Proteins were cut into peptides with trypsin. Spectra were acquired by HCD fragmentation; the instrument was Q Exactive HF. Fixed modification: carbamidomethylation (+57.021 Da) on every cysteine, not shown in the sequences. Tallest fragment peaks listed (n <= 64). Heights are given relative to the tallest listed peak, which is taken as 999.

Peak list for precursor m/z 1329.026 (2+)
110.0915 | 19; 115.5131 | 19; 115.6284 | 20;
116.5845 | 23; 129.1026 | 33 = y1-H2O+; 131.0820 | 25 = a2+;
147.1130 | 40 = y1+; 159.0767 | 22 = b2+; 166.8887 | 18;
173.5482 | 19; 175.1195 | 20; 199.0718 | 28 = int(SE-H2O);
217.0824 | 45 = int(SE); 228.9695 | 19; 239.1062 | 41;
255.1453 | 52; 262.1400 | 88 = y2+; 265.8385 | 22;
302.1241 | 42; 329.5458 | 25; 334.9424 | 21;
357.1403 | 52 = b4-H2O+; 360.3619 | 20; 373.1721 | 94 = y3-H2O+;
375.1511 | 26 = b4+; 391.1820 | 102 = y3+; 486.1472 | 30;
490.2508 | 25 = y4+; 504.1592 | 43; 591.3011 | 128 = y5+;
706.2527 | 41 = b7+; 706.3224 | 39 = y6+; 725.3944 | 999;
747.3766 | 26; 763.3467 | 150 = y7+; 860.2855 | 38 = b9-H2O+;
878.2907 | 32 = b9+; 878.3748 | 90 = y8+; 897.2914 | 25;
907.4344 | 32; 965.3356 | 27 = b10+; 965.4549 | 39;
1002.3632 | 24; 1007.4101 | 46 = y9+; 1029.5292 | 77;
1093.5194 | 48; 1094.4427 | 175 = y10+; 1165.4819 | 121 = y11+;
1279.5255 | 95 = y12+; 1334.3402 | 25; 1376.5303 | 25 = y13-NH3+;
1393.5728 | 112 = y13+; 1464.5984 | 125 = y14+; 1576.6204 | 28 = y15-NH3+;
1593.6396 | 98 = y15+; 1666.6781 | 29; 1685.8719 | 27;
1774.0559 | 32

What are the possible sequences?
{"SASESEDGDSVEANNASEDGDTVEDK": "secure"}

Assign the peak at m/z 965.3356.
The peak at m/z 965.3356 is the ion b10+, which here means the first 10 residues (SASESEDGDS), charge 1+.

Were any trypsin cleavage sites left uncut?
The peptide contains none.

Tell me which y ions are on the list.
y1, y2, y3, y4, y5, y6, y7, y8, y9, y10, y11, y12, y13, y14 and y15.

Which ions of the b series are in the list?
b2, b4, b7, b9 and b10.